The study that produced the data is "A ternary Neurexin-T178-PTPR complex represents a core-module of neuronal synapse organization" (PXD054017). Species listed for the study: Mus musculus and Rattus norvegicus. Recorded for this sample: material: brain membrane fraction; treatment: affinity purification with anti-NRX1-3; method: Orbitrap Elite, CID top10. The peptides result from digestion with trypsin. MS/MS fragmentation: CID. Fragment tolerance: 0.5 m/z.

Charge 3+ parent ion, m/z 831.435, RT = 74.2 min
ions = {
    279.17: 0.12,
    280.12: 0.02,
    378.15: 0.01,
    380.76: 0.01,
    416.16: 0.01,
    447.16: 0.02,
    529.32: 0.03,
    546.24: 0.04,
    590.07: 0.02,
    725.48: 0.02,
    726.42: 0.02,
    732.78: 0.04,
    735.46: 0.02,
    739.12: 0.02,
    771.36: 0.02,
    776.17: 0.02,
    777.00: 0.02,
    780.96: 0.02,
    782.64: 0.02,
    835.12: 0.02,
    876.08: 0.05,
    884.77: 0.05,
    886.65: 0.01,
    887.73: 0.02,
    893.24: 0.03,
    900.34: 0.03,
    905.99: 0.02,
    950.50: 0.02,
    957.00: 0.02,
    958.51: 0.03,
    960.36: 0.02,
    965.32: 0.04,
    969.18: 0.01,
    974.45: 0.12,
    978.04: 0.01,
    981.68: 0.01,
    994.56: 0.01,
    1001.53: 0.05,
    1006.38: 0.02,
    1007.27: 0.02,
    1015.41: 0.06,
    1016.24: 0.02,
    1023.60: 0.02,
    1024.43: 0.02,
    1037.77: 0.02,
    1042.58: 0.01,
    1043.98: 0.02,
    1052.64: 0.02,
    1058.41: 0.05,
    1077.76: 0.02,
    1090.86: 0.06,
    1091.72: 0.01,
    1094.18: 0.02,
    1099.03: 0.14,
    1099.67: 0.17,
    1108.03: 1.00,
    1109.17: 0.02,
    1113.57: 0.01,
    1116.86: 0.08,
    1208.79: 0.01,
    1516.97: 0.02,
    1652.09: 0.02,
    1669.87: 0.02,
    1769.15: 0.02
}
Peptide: FISVVPSNFIGHLSGLVFNGQPY
Match probability: 0.90
Explained intensity: 53%
Observed mass: 2491.283 Da
Termini: one end was not made by the enzyme
Ion assignments: 279.17 = y2; 546.24 = b5; 884.77 = b17++; 958.51 = b18++; 974.45 = b9-NH3 or y18++; 1099.03 = b21-NH3++ or b21-H2O++; 1108.03 = b21++; 1116.86 = y21++